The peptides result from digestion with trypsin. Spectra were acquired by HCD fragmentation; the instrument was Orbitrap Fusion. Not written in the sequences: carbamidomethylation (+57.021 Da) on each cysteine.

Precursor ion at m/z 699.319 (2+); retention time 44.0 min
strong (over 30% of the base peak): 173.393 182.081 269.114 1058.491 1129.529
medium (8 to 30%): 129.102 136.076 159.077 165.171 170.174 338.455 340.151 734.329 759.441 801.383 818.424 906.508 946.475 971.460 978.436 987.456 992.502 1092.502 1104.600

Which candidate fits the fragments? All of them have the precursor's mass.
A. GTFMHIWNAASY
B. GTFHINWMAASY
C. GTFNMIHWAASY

GTFNMIHWAASY, labeled C. b and y ions matched: 8 for A, 8 for B and 10 for C.

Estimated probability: 99%
Explained peaks:
136.076  Imm-Y
159.077  b2
182.081  y1
269.114  y2
340.151  y3
734.329  y6
801.383  b7
987.456  b8
1058.491  b9
1092.502  y9
1129.529  b10